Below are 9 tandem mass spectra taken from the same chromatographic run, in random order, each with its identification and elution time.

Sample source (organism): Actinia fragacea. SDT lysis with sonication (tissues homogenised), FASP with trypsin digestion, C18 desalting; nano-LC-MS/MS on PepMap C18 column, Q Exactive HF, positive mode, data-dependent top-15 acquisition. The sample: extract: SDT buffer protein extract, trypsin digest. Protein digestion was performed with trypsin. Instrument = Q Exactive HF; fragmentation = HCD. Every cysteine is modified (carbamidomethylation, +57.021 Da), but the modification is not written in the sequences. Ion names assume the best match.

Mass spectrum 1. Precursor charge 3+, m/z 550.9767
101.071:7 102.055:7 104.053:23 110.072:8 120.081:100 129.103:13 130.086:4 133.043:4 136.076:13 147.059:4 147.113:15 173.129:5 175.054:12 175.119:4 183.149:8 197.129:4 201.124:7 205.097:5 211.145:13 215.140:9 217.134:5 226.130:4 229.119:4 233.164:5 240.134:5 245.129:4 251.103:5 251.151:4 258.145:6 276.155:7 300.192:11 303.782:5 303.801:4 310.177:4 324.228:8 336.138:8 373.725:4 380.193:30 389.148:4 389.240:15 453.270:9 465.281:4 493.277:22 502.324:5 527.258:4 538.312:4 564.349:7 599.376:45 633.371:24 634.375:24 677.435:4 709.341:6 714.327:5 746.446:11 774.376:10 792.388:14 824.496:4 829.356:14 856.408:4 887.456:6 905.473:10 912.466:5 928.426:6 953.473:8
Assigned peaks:
* 120.081 = imm. F
* 599.376 = y(5)
* 380.193 = b(3)
* 493.277 = b(4)
* 389.240 = y(3)
* 147.113 = y(1)
* 792.388 = b(7)
* 211.145 = int IP
* 129.103 = y(1)-H2O
* 746.446 = y(6)
* 300.192 = y(5)++
* 905.473 = b(8)
* 774.376 = b(7)-H2O
* 453.270 = int PILE
* 215.140 = a(2)
* 324.228 = int PIL
* 183.149 = int IP-CO
* 110.072 = imm. H
* 201.124 = int SL
* 276.155 = y(2)
* 102.055 = imm. E
* 258.145 = y(2)-H2O
* 887.456 = b(8)-H2O
* 217.134 = int FP-CO
* 502.324 = y(4)
* 173.129 = int SL-CO
* 465.281 = a(4)
* 130.086 = y(1)-NH3
* 245.129 = int FP
* 251.151 = int HI
* 373.725 = y(6)++
Top hit: LEHIPDSLFPILEK (near certain)
Recorded at 66.9 min

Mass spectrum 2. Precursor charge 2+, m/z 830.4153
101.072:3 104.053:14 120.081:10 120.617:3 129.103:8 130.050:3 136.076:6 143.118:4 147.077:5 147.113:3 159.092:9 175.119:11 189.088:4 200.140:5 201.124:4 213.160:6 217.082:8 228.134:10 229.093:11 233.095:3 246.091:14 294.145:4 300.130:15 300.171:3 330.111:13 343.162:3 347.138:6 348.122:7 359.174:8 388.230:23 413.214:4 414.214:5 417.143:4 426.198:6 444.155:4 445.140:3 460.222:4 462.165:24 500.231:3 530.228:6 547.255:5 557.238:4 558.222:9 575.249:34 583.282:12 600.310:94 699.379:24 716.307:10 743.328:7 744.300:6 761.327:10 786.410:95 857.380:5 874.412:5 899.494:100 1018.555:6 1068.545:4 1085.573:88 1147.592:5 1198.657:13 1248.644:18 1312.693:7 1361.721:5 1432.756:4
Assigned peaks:
* 899.494 = y(8)
* 786.410 = y(7)
* 600.310 = y(5)
* 1085.573 = y(9)
* 575.249 = b(5)
* 699.379 = y(6)
* 462.165 = b(4)
* 388.230 = y(3)
* 104.053 = imm. M
* 246.091 = int MN
* 330.111 = b(3)-H2O
* 1198.657 = y(10)
* 583.282 = y(5)-NH3
* 175.119 = y(1)
* 761.327 = b(6)
* 228.134 = int NL
* 159.092 = imm. W
* 558.222 = b(5)-NH3
* 359.174 = int MNL
* 217.082 = b(2)
* 348.122 = b(3)
* 1312.693 = y(11)
* 426.198 = int VPDN
* 347.138 = int TMN
* 744.300 = b(6)-NH3
* 414.214 = int NLW
* 547.255 = a(5)
* 857.380 = b(7)-NH3
* 200.140 = int NL-CO
* 874.412 = b(7)
* 557.238 = b(5)-H2O
* 201.124 = int LS
* 444.155 = b(4)-H2O
* 189.088 = a(2)
* 1068.545 = y(9)-NH3
* 460.222 = int TMNL
* 300.171 = int LW
* 445.140 = b(4)-NH3
* 233.095 = int TM
Top hit: DTMNLWLSVPDNVR (near certain)
Recorded at 73.8 min

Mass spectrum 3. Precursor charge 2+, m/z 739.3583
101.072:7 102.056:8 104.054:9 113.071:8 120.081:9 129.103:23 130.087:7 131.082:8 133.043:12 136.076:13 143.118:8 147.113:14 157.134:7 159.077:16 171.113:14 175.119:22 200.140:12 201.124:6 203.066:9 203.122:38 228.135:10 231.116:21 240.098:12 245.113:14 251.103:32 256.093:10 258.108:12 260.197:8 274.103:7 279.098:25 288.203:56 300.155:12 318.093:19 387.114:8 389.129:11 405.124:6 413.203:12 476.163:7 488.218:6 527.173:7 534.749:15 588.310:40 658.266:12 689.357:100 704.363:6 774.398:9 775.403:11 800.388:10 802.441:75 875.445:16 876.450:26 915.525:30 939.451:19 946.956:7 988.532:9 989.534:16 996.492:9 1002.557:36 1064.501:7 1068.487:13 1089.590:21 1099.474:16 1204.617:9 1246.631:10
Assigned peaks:
* 689.357 = y(6)
* 802.441 = y(7)
* 288.203 = y(2)
* 588.310 = y(5)
* 1002.557 = y(9)
* 915.525 = y(8)
* 175.119 = y(1)
* 1089.590 = y(10)
* 318.093 = int SDD
* 159.077 = b(2)
* 658.266 = b(7)-H2O
* 389.129 = b(4)
* 256.093 = b(3)-H2O
* 1204.617 = y(11)
* 203.066 = int SD
* 131.082 = a(2)
* 101.072 = imm. Q
* 476.163 = b(5)
* 274.103 = b(3)
* 405.124 = int SDDS
* 201.124 = int SL
Top hit: ASDDSSLITGQDIR (near certain)
Recorded at 38.4 min

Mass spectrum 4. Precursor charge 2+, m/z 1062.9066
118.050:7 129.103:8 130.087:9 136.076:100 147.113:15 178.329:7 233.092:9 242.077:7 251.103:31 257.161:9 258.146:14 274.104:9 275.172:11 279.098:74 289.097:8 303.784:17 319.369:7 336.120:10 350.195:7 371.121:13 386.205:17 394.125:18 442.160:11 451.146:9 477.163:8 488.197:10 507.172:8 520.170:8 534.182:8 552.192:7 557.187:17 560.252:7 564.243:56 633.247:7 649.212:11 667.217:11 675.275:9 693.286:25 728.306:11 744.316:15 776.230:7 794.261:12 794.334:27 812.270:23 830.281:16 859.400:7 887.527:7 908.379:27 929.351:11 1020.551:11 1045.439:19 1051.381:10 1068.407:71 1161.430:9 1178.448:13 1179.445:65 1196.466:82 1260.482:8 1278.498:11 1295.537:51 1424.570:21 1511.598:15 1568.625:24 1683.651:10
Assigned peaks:
* 136.076 = imm. Y
* 1196.466 = y(9)
* 279.098 = b(2)
* 1068.407 = y(8)
* 1179.445 = y(9)-NH3
* 564.243 = y(4)
* 1295.537 = y(10)
* 251.103 = a(2)
* 908.379 = y(7)
* 794.334 = y(6)
* 693.286 = y(5)
* 1568.625 = y(13)
* 812.270 = b(7)-H2O
* 1424.570 = y(11)
* 394.125 = int DYD
* 557.187 = b(4)
* 386.205 = y(3)-H2O
* 830.281 = b(7)
* 147.113 = y(1)
* 1511.598 = y(12)
* 258.146 = y(2)-NH3
* 1178.448 = y(9)-H2O
* 929.351 = b(8)
* 1278.498 = y(10)-NH3
* 442.160 = b(3)
* 275.172 = y(2)
* 1051.381 = y(8)-NH3
* 1683.651 = y(14)
* 336.120 = int YDG
* 675.275 = y(5)-H2O
* 451.146 = int DYDG
* 130.087 = y(1)-NH3
* 257.161 = y(2)-H2O
* 274.104 = int GSE
* 289.097 = int QC
* 520.170 = int TECE
* 129.103 = y(1)-H2O
Top hit: YDYDGSEVQCNTECEQK (near certain)
Recorded at 27.6 min

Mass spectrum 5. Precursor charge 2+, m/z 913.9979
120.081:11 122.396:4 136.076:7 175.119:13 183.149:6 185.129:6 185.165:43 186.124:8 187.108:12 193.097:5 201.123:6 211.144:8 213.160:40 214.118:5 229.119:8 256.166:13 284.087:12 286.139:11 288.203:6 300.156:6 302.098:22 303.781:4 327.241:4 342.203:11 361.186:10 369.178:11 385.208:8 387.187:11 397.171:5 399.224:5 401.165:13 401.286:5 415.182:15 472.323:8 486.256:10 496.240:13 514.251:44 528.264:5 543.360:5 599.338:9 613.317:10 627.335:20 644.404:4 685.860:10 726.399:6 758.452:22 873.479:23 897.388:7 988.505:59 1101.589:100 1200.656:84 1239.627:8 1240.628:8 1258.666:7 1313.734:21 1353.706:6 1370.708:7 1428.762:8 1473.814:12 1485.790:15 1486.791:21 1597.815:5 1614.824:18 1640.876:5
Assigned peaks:
* 1101.589 = y(10)
* 1200.656 = y(11)
* 988.505 = y(9)
* 514.251 = b(5)
* 185.165 = a(2)
* 213.160 = b(2)
* 873.479 = y(8)
* 302.098 = int EGD
* 758.452 = y(7)
* 1486.791 = y(14) isotope
* 1313.734 = y(12)
* 627.335 = b(6)
* 1614.824 = y(15)
* 415.182 = int EGDI
* 1485.790 = y(14)
* 175.119 = y(1)
* 401.165 = int VEGD
* 496.240 = b(5)-H2O
* 256.166 = int AAL
* 284.087 = int EGD-H2O
* 286.139 = int VEG
* 342.203 = b(3)
* 486.256 = a(5)
* 599.338 = a(6)
* 229.119 = int VE
* 472.323 = y(4)
* 385.208 = int GDIV
* 1428.762 = y(13)
* 185.129 = int AL
* 288.203 = y(2)
* 726.399 = b(7)
* 201.123 = int VE-CO
* 543.360 = y(5)
* 401.286 = y(3)
* 1597.815 = y(15)-NH3
* 399.224 = b(4)
* 644.404 = y(6)
Top hit: IVEGDIVLDDNTAALLR (near certain)
Recorded at 67.2 min

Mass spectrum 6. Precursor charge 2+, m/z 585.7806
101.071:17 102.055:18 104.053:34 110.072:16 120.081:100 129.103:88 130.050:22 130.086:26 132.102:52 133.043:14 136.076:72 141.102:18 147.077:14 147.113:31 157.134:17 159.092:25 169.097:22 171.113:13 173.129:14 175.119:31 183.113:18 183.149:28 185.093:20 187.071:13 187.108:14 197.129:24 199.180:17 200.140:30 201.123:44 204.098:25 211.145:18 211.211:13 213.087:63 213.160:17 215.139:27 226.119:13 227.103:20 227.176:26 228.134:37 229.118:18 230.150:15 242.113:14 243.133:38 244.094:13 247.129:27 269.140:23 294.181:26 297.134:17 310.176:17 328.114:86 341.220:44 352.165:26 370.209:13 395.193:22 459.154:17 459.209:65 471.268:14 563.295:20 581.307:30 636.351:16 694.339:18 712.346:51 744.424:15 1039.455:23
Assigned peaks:
* 120.081 = imm. F
* 328.114 = int PDD
* 459.209 = y(4)
* 132.102 = y(1)
* 712.346 = b(6)
* 104.053 = imm. M
* 581.307 = b(5)
* 247.129 = y(2)
* 352.165 = int FGF
* 1039.455 = b(9)
* 563.295 = b(5)-H2O
* 694.339 = b(6)-H2O
* 229.118 = y(2)-H2O
* 459.154 = int MPDD
* 230.150 = b(2)
Top hit: KTFGFMPDDL (near certain)
Recorded at 63.4 min

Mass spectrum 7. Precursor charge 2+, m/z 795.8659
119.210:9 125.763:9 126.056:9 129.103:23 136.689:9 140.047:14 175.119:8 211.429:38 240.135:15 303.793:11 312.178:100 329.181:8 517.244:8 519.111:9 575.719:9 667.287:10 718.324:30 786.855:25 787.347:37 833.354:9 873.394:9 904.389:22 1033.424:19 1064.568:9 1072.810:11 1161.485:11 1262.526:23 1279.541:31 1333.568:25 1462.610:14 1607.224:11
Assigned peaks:
* 312.178 = y(2)
* 787.347 = parent-NH3++
* 1279.541 = b(11)
* 718.324 = y(5)
* 1333.568 = y(11)
* 786.855 = parent-H2O++
* 1262.526 = y(10)
* 904.389 = y(7)
* 1033.424 = y(8)
* 240.135 = b(2)-H2O
* 1462.610 = y(12)
* 1161.485 = y(9)
* 667.287 = y(11)++
* 833.354 = y(6)
* 873.394 = b(8)
* 329.181 = b(3)
* 175.119 = y(1)
Top hit: KEATQEADQYDHR (near certain)
Recorded at 8.9 min

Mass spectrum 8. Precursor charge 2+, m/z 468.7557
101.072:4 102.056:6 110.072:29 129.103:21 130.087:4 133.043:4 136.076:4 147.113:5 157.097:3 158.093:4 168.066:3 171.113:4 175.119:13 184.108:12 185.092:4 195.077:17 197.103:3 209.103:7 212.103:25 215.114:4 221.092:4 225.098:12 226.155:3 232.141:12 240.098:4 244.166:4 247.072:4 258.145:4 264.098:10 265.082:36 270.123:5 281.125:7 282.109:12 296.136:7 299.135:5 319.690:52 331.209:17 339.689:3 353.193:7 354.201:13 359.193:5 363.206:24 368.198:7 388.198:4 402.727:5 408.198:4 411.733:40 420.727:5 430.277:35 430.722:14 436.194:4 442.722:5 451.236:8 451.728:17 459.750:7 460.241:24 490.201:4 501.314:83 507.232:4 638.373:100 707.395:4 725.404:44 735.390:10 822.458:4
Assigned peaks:
* 638.373 = y(6)
* 501.314 = y(5)
* 319.690 = y(6)++
* 725.404 = y(7)
* 411.733 = y(8)++
* 430.277 = y(4)
* 110.072 = imm. H
* 212.103 = b(2)
* 460.241 = parent-NH3++
* 363.206 = y(7)++
* 129.103 = int VG-CO
* 195.077 = b(2)-NH3
* 331.209 = y(3)
* 354.201 = y(7)-H2O++
* 175.119 = y(1)
* 225.098 = int SH
* 184.108 = a(2)
* 232.141 = y(2)
* 282.109 = b(3)-NH3
* 459.750 = parent-H2O++
* 281.125 = b(3)-H2O
* 209.103 = int HA
* 296.136 = int SHA
* 299.135 = b(3)
* 402.727 = y(8)-H2O++
* 707.395 = y(7)-H2O
* 507.232 = b(5)
* 185.092 = int PS
* 158.093 = y(1)-NH3
* 822.458 = y(8)
* 171.113 = int AV
* 408.198 = a(4)
* 436.194 = b(4)
* 215.114 = y(2)-NH3
* 490.201 = b(5)-NH3
* 157.097 = int VG
* 197.103 = int SH-CO
Top hit: NPSHAVVGR (near certain)
Recorded at 8.9 min

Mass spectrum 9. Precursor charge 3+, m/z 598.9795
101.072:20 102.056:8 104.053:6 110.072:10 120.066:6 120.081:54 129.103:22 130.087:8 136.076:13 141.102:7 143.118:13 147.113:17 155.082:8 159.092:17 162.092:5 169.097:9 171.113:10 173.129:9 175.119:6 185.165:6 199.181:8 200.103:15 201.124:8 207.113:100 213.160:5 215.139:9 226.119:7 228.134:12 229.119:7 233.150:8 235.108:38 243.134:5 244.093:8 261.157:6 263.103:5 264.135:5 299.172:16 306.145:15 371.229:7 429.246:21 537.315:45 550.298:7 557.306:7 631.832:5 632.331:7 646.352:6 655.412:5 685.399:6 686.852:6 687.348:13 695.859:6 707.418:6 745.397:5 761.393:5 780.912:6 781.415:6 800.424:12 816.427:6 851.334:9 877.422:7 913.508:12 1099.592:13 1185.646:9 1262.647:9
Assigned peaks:
* 207.113 = a(2)
* 120.081 = imm. F
* 235.108 = b(2)
* 129.103 = y(1)-H2O
* 429.246 = y(4)
* 101.072 = imm. Q
* 147.113 = y(1)
* 159.092 = imm. W
* 299.172 = int AVQ
* 306.145 = b(3)
* 136.076 = imm. Y
* 143.118 = int AV-CO
* 687.348 = y(12)-NH3++
* 1099.592 = y(10)
* 228.134 = int VQ
* 800.424 = y(8)
* 913.508 = y(9)
* 171.113 = int AV
* 169.097 = int AP
* 1262.647 = y(11)
* 130.087 = y(1)-NH3
* 201.124 = int ID-CO
* 632.331 = y(11)++ isotope
* 141.102 = int AP-CO
* 226.119 = int GAP
* 557.306 = y(6)
* 550.298 = y(10)++
* 229.119 = int ID
* 781.415 = y(14)++ isotope
* 685.399 = y(7)
* 686.852 = y(12)-H2O++
* 780.912 = y(14)++
* 261.157 = y(2)
* 695.859 = y(12)++
* 631.832 = y(11)++
* 745.397 = y(13)++
Top hit: SFAVQYWIDKGAPANK (near certain)
Recorded at 51.2 min